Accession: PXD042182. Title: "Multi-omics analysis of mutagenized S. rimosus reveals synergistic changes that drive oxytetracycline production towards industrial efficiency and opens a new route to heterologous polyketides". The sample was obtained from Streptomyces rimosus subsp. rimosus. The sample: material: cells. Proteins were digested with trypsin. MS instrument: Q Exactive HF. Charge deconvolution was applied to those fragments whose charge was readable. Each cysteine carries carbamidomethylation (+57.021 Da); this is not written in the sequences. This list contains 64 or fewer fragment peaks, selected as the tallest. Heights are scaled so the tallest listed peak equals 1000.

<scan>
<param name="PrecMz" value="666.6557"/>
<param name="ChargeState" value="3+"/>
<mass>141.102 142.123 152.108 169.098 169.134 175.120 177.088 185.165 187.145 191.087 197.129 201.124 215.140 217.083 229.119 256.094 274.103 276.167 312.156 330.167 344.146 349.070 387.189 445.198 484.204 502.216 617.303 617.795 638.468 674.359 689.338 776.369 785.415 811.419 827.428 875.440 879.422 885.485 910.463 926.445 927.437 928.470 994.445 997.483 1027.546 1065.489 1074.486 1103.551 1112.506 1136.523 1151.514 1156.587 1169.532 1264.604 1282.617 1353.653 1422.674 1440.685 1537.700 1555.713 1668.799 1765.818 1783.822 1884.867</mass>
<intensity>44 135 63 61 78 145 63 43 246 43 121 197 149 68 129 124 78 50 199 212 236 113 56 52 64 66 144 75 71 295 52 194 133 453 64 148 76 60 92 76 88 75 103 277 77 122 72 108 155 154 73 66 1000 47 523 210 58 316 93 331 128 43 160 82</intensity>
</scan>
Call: LTDLDSAIGDADHGSNLQR (0.99)
PTMs: none | Chemical formula: C81H132N26O33 | Share of listed intensity explained: 69% | Bond coverage: 14 of 18 | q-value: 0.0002 | Source protein: PTS-dependent dihydroxyacetone kinase, ADP-binding subunit DhaL (dhaL, A0ABY3ZG24) | Organism: Streptomyces rimosus | Observed mass: 1996.945 Da
Annotation: 175.120 [y1+]; 674.359 [y6+]; 811.419 [y7+]; 926.445 [y8+]; 997.483 [y9+]; 1112.506 [y10+]; 1169.532 [y11+]; 1282.617 [y12+]; 1353.653 [y13+]; 1440.685 [y14+]; 1555.713 [y15+]; 1668.799 [y16+]; 1783.822 [y17+]; 1884.867 [y18+]; 215.140 [b2+]; 330.167 [b3+]; 1151.514 [y11-H2O+]; 1264.604 [y12-H2O+]; 1422.674 [y14-H2O+]; 1537.700 [y15-H2O+]; 1765.818 [y17-H2O+]; 197.129 [b2-H2O+]; 312.156 [b3-H2O+]; 187.145 [a2+]; 201.124 [internal DL-CO]; 217.083 [internal TD]; 229.119 [internal DL]; 256.094 [internal DSA-H2O]; 274.103 [internal DSA]; 344.146 [internal DLD]; 387.189 [internal LDSA]